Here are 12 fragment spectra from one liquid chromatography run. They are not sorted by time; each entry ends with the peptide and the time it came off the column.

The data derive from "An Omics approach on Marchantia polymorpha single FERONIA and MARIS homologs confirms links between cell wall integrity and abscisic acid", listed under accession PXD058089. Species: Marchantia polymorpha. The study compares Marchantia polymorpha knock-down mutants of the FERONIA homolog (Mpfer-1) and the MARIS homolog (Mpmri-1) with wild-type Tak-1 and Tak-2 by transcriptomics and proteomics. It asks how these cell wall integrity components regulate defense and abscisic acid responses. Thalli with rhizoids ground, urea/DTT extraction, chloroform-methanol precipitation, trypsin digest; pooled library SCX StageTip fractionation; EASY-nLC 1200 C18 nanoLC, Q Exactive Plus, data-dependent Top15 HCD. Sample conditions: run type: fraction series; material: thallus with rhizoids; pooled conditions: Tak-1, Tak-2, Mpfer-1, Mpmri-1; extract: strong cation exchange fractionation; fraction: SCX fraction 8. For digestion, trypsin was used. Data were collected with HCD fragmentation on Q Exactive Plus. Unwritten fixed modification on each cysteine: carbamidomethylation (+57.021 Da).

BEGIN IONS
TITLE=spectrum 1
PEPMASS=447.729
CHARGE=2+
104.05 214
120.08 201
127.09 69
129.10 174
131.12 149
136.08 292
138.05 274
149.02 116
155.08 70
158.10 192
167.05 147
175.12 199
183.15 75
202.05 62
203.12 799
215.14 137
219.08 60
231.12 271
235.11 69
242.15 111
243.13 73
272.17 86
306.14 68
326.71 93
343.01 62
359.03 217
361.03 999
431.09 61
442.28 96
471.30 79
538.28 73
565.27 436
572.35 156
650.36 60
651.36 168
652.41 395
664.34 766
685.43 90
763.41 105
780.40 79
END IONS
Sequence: MVVGGFER, probability 0.95
Interpreted peaks: 104.05 = imm(M), 120.08 = imm(F), 175.12 = y1, 203.12 = a2, 231.12 = b2, 565.27 = y5, 664.34 = y6, 763.41 = y7
RT: 48.4 min

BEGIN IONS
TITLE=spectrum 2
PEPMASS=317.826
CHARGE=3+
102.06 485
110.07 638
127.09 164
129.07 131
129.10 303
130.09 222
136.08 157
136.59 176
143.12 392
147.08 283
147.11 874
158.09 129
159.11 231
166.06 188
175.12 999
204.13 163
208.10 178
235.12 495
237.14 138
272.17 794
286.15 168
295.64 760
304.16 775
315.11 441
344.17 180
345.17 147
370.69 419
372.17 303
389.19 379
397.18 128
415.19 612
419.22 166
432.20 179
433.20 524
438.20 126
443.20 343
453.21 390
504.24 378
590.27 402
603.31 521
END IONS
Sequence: NPHVAEER, probability 0.99
Interpreted peaks: 102.06 = imm(E), 110.07 = imm(H), 158.09 = y1-NH3, 175.12 = y1, 208.10 = y3-H2O++, 286.15 = y2-H2O, 304.16 = y2, 370.69 = y6++, 415.19 = y3-H2O, 419.22 = y7++, 433.20 = y3, 504.24 = y4, 603.31 = y5
RT: 6.6 min

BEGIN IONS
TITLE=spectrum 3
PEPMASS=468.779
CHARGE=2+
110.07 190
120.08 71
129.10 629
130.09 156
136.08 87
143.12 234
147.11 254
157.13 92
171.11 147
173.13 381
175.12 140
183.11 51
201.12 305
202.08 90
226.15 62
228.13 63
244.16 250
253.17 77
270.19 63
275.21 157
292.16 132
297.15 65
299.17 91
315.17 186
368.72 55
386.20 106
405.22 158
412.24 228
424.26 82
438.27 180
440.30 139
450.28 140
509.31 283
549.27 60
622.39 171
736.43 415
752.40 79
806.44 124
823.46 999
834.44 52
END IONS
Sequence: ISNLAYKK, probability 0.99
Interpreted peaks: 129.10 = y1-H2O, 130.09 = y1-NH3, 136.08 = imm(Y), 147.11 = y1, 173.13 = a2, 183.11 = b2-H2O, 201.12 = b2, 202.08 = internal SN, 228.13 = internal NL, 275.21 = y2, 292.16 = internal YK, 297.15 = b3-H2O, 299.17 = internal NLA, 315.17 = b3, 368.72 = y6++, 386.20 = internal SNLA, 412.24 = y7++, 438.27 = y3, 509.31 = y4, 622.39 = y5, 736.43 = y6, 806.44 = y7-NH3, 823.46 = y7
RT: 19.7 min

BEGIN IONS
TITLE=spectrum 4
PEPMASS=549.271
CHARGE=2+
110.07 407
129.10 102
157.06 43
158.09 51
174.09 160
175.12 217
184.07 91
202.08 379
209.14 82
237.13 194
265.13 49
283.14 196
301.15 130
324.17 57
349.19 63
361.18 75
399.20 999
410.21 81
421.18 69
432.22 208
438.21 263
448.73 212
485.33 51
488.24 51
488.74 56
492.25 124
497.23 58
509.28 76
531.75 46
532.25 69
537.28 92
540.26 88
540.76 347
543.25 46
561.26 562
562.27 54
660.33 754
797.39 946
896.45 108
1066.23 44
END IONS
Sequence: NSVHVEAGER, probability 0.99
Interpreted peaks: 110.07 = imm(H), 158.09 = y1-NH3, 174.09 = a2, 175.12 = y1, 184.07 = b2-H2O, 202.08 = b2, 209.14 = internal VH-CO, 237.13 = internal VH, 283.14 = b3-H2O, 301.15 = b3, 324.17 = internal SVH, 361.18 = y3, 399.20 = y7++, 410.21 = a4, 421.18 = b4-NH3, 432.22 = y4, 438.21 = b4, 448.73 = y8++, 492.25 = y9++, 509.28 = a5, 537.28 = b5, 540.26 = parent-H2O++, 540.76 = parent-NH3++, 543.25 = y5-H2O, 561.26 = y5, 660.33 = y6, 797.39 = y7, 896.45 = y8
RT: 12.7 min

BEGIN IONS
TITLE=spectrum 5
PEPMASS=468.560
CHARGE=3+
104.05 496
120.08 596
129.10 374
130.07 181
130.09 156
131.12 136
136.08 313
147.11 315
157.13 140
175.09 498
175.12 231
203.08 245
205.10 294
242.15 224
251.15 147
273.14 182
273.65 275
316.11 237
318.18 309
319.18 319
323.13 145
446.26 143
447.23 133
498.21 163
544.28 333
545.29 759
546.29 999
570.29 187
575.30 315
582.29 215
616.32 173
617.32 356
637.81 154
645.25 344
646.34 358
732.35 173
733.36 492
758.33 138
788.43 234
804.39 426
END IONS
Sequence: LHCSM(+15.99)LAEDAIK, probability 0.99
Interpreted peaks: 104.05 = imm(M), 129.10 = y1-H2O, 130.09 = y1-NH3, 147.11 = y1, 251.15 = b2, 316.11 = internal AED, 323.13 = b5++, 446.26 = y4, 447.23 = parent-CH4SO+++, 498.21 = b4, 575.30 = y5, 645.25 = b5, 646.34 = y6, 758.33 = b6
RT: 42.4 min

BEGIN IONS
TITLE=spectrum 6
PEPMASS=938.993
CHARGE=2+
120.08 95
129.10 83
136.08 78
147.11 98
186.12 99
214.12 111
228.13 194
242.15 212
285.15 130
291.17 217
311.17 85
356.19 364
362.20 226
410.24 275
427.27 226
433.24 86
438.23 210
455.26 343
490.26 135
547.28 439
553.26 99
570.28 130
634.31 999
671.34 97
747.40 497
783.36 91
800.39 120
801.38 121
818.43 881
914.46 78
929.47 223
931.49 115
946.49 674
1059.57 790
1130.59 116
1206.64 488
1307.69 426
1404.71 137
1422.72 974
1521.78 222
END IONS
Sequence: AGLNVDTFLQAISGGAAGSK, probability 0.99
Interpreted peaks: 120.08 = imm(F), 129.10 = y1-H2O, 147.11 = y1, 186.12 = internal NV-CO, 214.12 = internal NV, 228.13 = internal LN, 242.15 = b3, 285.15 = internal GLN, 291.17 = y3, 356.19 = b4, 362.20 = y4, 427.27 = a5, 433.24 = y5, 438.23 = b5-NH3, 455.26 = b5, 490.26 = y6, 547.28 = y7, 553.26 = b6-NH3, 570.28 = b6, 634.31 = y8, 671.34 = b7, 747.40 = y9, 800.39 = b8-H2O, 801.38 = b8-NH3, 818.43 = y10, 914.46 = b9-NH3, 929.47 = y11-NH3, 931.49 = b9, 946.49 = y11, 1059.57 = y12, 1130.59 = b11, 1206.64 = y13, 1307.69 = y14, 1404.71 = y15-H2O, 1422.72 = y15, 1521.78 = y16
RT: 96.7 min

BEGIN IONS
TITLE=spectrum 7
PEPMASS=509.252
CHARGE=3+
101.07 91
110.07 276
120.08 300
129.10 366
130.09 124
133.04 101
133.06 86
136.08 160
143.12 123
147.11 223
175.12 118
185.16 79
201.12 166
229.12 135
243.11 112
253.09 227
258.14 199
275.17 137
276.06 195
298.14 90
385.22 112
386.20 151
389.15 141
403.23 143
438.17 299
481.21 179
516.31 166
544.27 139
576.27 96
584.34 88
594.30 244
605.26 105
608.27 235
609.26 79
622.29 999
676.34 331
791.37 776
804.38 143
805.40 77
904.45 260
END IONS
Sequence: HDQGAIIDCLQQK, probability 0.99
Interpreted peaks: 101.07 = imm(Q), 110.07 = imm(H), 129.10 = y1-H2O, 130.09 = y1-NH3, 133.04 = imm(C(cam)), 147.11 = y1, 201.12 = internal ID-CO, 229.12 = internal ID, 253.09 = b2, 258.14 = y2-NH3, 275.17 = y2, 276.06 = internal DC, 385.22 = y3-H2O, 386.20 = y3-NH3, 389.15 = internal IDC, 403.23 = y3, 438.17 = b4, 516.31 = y4, 594.30 = a6, 605.26 = b6-NH3, 622.29 = b6, 676.34 = y5, 791.37 = y6, 904.45 = y7
RT: 53.9 min

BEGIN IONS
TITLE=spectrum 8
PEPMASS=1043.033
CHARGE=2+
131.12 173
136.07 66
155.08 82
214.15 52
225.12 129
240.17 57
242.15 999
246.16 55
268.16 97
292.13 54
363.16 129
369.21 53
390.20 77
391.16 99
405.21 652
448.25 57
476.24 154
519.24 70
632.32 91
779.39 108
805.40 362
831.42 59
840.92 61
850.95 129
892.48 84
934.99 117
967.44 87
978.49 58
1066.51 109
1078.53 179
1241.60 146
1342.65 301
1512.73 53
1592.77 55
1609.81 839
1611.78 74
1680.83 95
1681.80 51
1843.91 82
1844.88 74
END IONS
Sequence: IQYAPGITYGELFLENEK, probability 0.99
Interpreted peaks: 136.07 = imm(Y), 155.08 = internal PG, 214.15 = a2, 225.12 = b2-NH3, 242.15 = b2, 268.16 = internal PGI, 292.13 = internal QY, 363.16 = internal QYA, 369.21 = internal PGIT, 390.20 = y3, 405.21 = b3, 448.25 = a4, 476.24 = b4, 519.24 = y4, 632.32 = y5, 779.39 = y6, 805.40 = y14++, 840.92 = y15++, 892.48 = y7, 1078.53 = y9, 1241.60 = y10, 1342.65 = y11, 1592.77 = y14-NH3, 1609.81 = y14, 1680.83 = y15, 1843.91 = y16
RT: 89.8 min

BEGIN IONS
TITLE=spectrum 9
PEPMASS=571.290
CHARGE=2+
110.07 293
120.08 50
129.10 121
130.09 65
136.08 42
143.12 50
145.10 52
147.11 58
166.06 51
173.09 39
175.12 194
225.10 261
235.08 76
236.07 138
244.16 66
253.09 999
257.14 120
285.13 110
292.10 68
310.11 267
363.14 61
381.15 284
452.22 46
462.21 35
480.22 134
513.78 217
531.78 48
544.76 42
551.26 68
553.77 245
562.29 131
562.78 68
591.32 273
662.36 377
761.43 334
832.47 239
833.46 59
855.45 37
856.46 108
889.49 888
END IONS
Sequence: DHGAVAPTAFR, probability 0.99
Interpreted peaks: 110.07 = imm(H), 120.08 = imm(F), 145.10 = internal TA-CO, 173.09 = internal TA, 175.12 = y1, 225.10 = a2, 235.08 = b2-H2O, 253.09 = b2, 292.10 = b3-H2O, 310.11 = b3, 363.14 = b4-H2O, 381.15 = b4, 452.22 = a5, 462.21 = b5-H2O, 480.22 = b5, 513.78 = y10++, 551.26 = b6, 562.29 = parent-H2O++, 562.78 = parent-NH3++, 591.32 = y5, 662.36 = y6, 761.43 = y7, 832.47 = y8, 889.49 = y9
RT: 37.4 min

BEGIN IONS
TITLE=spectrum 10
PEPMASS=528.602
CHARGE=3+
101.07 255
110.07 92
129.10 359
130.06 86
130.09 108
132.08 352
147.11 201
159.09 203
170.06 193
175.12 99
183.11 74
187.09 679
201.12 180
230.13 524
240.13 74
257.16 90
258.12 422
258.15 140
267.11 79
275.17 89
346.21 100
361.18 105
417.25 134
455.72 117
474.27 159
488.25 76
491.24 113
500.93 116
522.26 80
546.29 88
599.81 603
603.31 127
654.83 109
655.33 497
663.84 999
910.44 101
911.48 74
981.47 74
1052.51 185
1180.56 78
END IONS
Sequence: AWQGRPENVEAAQK, probability 0.98
Interpreted peaks: 101.07 = imm(Q), 129.10 = y1-H2O, 130.09 = y1-NH3, 147.11 = y1, 159.09 = imm(W), 230.13 = a2, 257.16 = y2-H2O, 258.12 = b2, 258.15 = y2-NH3, 275.17 = y2, 346.21 = y3, 417.25 = y4, 546.29 = y5, 599.81 = y11++, 654.83 = y12-H2O++, 663.84 = y12++
RT: 32.3 min

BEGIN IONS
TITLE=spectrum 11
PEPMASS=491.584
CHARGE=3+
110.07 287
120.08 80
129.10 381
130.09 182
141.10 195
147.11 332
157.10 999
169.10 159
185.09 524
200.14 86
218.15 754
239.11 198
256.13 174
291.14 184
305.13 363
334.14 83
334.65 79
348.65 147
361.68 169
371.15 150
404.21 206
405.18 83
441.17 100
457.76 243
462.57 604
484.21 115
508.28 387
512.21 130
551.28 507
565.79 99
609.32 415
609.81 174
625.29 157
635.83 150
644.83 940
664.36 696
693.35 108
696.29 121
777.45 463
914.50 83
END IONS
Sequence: SPASDTHIIFGEAK, probability 0.99
Interpreted peaks: 110.07 = imm(H), 120.08 = imm(F), 129.10 = y1-H2O, 130.09 = y1-NH3, 141.10 = internal PA-CO, 147.11 = y1, 157.10 = a2, 169.10 = internal PA, 185.09 = b2, 200.14 = y2-H2O, 218.15 = y2, 239.11 = internal TH, 256.13 = b3, 334.14 = internal FGE, 348.65 = b7++, 371.15 = internal PASD, 404.21 = y4, 441.17 = internal SDTH, 457.76 = y8++, 462.57 = y13+++, 508.28 = y9++, 551.28 = y5, 565.79 = y10++, 635.83 = y12-H2O++, 644.83 = y12++, 664.36 = y6, 693.35 = y13++, 696.29 = b7, 777.45 = y7, 914.50 = y8
RT: 55.8 min

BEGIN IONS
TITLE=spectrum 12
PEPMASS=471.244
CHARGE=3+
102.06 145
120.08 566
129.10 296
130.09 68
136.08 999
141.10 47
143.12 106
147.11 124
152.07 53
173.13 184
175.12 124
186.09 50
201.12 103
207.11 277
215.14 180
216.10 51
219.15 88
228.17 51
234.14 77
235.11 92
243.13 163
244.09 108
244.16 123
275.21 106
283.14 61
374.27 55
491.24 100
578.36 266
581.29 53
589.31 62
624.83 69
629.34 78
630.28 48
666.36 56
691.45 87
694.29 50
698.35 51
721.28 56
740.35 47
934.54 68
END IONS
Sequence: YANENELGFVKK, probability 0.99
Interpreted peaks: 102.06 = imm(E), 120.08 = imm(F), 129.10 = y1-H2O, 130.09 = y1-NH3, 136.08 = imm(Y), 147.11 = y1, 186.09 = internal AN, 207.11 = a2, 215.14 = internal EL-CO, 216.10 = internal NE-CO, 228.17 = internal VK, 235.11 = b2, 243.13 = internal EL, 244.09 = internal NE, 275.21 = y2, 374.27 = y3, 578.36 = y5, 589.31 = y10++, 624.83 = y11++, 691.45 = y6, 721.28 = b6, 934.54 = y8
RT: 48.2 min